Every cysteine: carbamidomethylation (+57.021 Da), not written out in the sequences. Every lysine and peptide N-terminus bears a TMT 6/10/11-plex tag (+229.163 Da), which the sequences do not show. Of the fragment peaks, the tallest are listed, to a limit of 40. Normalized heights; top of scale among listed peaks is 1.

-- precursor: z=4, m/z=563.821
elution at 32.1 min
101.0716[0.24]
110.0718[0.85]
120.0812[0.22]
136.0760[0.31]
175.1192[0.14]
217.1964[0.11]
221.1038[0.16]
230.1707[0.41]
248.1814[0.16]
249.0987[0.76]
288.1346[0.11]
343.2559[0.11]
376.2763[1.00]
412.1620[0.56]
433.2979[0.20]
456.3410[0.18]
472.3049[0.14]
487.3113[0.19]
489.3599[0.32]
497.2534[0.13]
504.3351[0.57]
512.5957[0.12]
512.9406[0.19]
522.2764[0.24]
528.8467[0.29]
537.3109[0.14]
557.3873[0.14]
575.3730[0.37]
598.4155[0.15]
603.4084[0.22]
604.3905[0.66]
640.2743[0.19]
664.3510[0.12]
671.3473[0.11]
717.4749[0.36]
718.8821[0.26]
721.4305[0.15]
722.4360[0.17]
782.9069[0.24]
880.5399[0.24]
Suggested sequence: LITQTFN(+0.98)HHNQLAQK (tentative, 55%); else LITQTFNHHN(+0.98)QLAQK (doubtful, 35%); else LITQ(+0.98)TFNHHNQLAQK (doubtful, 5%)
Source protein: Nuclear migration protein nudC (Nudc, Q63525) | Position in protein: 54-68 | Organism: Rattus norvegicus | Measured neutral mass: 2251.255 Da
Fragment ions for the first candidate:
m/z 101.0716: Imm-Q
m/z 110.0718: Imm-H
m/z 120.0812: Imm-F
m/z 230.1707: tag ion
m/z 343.2559: b1
m/z 376.2763: y1
m/z 456.3410: b2
m/z 487.3113: y2-NH3
m/z 504.3351: y2
m/z 522.2764: b11 3+
m/z 557.3873: b3
m/z 575.3730: y3
m/z 718.8821: b10 2+
m/z 782.9069: b11 2+

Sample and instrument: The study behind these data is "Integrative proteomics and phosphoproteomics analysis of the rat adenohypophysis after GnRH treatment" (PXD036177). Sample species: Rattus norvegicus. Conditions of this sample: material: adenohypophysis; multiplexed conditions: negative control and GnRH (gonadorelin) treated. Proteins were proteolysed with trypsin. Fragment spectra were generated by HCD and measured on Q Exactive HF.